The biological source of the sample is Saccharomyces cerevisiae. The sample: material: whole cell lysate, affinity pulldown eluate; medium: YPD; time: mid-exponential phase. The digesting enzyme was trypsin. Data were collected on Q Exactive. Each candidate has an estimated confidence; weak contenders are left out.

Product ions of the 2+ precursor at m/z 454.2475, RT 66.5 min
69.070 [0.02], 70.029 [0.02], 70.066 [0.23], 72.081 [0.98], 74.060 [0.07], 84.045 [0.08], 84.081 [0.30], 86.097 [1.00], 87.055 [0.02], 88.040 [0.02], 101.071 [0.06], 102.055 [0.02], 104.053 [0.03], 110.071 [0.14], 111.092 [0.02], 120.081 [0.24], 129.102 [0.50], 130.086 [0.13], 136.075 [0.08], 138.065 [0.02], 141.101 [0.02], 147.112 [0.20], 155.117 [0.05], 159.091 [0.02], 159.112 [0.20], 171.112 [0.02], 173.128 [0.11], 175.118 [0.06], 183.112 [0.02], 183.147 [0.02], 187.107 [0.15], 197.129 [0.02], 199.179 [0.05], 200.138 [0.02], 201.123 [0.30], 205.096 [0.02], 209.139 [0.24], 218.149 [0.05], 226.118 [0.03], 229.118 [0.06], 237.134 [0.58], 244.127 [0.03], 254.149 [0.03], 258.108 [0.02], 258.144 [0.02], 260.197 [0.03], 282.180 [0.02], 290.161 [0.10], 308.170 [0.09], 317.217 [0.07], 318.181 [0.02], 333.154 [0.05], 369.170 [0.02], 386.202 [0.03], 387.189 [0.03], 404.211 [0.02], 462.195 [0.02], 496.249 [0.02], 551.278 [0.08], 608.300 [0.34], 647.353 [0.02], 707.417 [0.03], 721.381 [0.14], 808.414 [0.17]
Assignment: VSIGFQEK
How sure: almost certain, 99%
Lower-ranked matches: n/a
Error: -0.7 ppm
Share of listed intensity explained: 69%
Cleavages seen: 6 of 7
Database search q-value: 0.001
Protein match: Putative zinc metalloprotease TRE2 (TRE2, Q08693)
Position in protein: 79-86
Neutral mass: 906.480 Da
Matched peaks: imm. V (72.08), imm. E-H2O (84.05), imm. K-NH3 (84.08), imm. L/I (86.10), imm. Q (101.07), imm. E (102.06), imm. F (120.08), y1-H2O (129.10), y1-NH3 (130.09), y1 (147.11), a2 (159.11), int IG (171.11), int SI-CO (173.13), int SI-H2O (183.11), b2 (187.11), int SI (201.12), int GF (205.10), int QE (258.11), y2-H2O (258.14), b3-H2O (282.18), int IGF (318.18), int GFQ (333.15), y3-H2O (386.20), y3-NH3 (387.19), y3 (404.21), int GFQE (462.20), y4 (551.28), y5 (608.30), y6 (721.38), y7 (808.41)